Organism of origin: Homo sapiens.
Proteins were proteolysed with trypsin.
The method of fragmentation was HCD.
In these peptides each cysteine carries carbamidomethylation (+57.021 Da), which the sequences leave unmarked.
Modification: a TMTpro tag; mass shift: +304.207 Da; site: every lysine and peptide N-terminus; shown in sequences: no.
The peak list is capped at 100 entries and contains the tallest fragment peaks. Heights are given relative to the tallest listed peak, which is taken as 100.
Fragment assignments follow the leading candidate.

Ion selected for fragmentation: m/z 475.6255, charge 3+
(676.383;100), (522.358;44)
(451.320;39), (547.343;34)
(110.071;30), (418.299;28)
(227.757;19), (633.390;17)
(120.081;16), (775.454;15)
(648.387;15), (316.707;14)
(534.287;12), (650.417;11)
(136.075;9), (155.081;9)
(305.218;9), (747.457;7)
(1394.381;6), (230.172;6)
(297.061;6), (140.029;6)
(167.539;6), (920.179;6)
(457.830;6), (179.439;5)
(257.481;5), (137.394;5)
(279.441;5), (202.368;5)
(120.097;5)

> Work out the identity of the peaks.
whole tag: 305.218
b1: 418.299
y1: 451.320
y2: 522.358
b2: 547.343
y3-NH3: 633.390
a3: 648.387
y3: 650.417
b3: 676.383
a4: 747.457
b4: 775.454

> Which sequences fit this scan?
LEEVQAK [99%]

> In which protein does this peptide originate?
N-acetylgalactosamine kinase (GALK2, Q01415), residues 268 to 274.

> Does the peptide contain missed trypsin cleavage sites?
Missed sites: 0.

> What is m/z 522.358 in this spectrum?
At m/z 522.358: y2, corresponding to the last 2 residues (AK), charge 1+.